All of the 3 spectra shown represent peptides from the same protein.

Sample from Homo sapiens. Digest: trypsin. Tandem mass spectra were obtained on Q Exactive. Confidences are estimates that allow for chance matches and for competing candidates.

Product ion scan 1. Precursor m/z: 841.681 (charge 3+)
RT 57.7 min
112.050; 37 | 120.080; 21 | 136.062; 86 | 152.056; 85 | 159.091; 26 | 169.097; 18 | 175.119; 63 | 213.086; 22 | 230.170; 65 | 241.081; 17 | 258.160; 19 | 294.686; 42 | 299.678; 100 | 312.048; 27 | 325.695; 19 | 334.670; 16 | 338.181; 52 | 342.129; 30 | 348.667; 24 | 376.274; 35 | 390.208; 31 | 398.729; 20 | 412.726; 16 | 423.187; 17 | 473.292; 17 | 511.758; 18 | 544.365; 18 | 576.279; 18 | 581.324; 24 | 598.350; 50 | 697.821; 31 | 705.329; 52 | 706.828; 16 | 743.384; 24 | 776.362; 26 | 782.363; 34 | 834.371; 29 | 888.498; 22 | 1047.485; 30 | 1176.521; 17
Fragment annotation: 175.119 y1, 390.208 y3, 705.329 y5, 834.371 y6, 1047.485 y8, 1176.521 y9, 258.160 b2++, 348.667 b3++, 598.350 b3-H3PO4, 299.678 b3-H3PO4++, 412.726 b5-H3PO4++, 159.091 imm W, 230.170 whole tag
Interpretation: (+229.16)-ERT(+79.97)PES(+79.97)EEENVEWETNR
Confidence: confident

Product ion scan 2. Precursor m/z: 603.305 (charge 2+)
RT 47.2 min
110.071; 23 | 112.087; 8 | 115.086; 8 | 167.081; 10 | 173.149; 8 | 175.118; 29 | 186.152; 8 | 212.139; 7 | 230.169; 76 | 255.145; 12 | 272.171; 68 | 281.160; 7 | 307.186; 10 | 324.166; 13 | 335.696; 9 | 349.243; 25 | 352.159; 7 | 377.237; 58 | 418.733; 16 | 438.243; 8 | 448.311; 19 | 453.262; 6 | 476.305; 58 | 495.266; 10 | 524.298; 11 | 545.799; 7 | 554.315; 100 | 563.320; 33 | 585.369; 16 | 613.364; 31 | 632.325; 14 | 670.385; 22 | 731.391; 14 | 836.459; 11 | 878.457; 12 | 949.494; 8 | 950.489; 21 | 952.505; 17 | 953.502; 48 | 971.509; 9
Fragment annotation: 175.118 y1, 272.171 y2, 377.237 b1, 476.305 b2, 613.364 b3, 670.385 b4, 335.696 b4++, 255.145 y2-NH3, 438.243 y4-H3PO4, 495.266 y5-H3PO4, 632.325 y6-H3PO4, 731.391 y7-H3PO4, 836.459 b6-H3PO4, 418.733 b6-H3PO4++, 349.243 a1, 448.311 a2, 585.369 a3, 554.315 p-H3PO4++, 110.071 imm H, 112.087 imm R-NH3, 230.169 whole tag
Interpretation: (+229.16)-FVHGPS(+79.97)PR
Confidence: confident

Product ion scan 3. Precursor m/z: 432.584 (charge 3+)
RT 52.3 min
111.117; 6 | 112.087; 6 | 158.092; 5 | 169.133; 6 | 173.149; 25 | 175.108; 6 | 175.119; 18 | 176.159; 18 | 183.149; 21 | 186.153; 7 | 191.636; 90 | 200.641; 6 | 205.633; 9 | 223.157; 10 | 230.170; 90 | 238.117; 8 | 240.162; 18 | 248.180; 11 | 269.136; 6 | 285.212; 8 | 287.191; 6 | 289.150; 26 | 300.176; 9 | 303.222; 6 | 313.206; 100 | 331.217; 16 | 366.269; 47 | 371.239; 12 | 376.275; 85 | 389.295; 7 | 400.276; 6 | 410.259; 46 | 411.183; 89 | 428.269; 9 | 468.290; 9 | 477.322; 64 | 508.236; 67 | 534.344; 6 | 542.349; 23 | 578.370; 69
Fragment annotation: 376.275 y1, 477.322 y2, 578.370 y3, 411.183 b1, 508.236 b2, 410.259 b2-H3PO4, 230.170 whole tag
Interpretation: (+229.16)-T(+79.97)PPITTK(+229.16)
Confidence: confident

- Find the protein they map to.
  Zinc finger CCCH domain-containing protein 13 (ZC3H13, Q5T200).